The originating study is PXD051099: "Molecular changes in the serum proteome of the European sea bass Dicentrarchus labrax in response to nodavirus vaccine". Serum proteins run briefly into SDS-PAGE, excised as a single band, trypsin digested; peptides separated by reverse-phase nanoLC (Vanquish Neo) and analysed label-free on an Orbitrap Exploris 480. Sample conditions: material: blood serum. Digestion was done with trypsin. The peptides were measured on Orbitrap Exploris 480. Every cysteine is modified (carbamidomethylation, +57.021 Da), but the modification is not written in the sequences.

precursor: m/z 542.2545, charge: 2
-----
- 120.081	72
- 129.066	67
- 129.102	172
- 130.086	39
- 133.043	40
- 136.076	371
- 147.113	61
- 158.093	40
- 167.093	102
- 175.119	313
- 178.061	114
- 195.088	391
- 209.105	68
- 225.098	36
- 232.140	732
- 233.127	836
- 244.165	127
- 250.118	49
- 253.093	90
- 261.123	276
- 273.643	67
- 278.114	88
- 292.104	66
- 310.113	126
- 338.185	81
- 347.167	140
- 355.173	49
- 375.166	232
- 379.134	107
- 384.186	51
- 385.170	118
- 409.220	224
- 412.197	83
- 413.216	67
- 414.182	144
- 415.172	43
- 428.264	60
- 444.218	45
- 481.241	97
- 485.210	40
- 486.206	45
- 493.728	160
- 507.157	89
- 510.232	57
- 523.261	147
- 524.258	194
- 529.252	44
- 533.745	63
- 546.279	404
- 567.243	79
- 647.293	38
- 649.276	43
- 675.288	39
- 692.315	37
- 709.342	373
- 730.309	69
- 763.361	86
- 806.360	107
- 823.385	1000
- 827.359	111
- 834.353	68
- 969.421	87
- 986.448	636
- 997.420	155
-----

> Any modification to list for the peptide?
The answer is no.

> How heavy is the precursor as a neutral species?
1082.494 Da, obtained as 2 × (m/z − 1.00728).

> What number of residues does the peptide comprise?
Residues: 8.

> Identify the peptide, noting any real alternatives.
- PYNYHAYR (confident, 99%)

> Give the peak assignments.
Imm-Y = 136.08, y1-NH3 = 158.09, y1 = 175.12, int(HA) = 209.11, a2 = 233.13, int(YN-CO) = 250.12, b2 = 261.12, y4²⁺ = 273.64, int(YN) = 278.11, y2 = 338.19, y5²⁺ = 355.17, b3 = 375.17, y3 = 409.22, y6²⁺ = 412.20, int(NYH) = 415.17, y7-NH3²⁺ = 485.21, int(NYHA) = 486.21, y7²⁺ = 493.73, y4-NH3 = 529.25, parent-NH3²⁺ = 533.75, y4 = 546.28, a5 = 647.29, b5 = 675.29, y5-NH3 = 692.32, y5 = 709.34, y6-NH3 = 806.36, y6 = 823.39, y7-NH3 = 969.42, y7 = 986.45

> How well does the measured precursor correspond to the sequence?
The calculated value is m/z 542.2540, and the resulting error is +1.0 ppm.

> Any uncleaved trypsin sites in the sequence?
Missed cleavages: none.

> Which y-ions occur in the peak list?
y1, y2, y3, y4, y5, y6 and y7.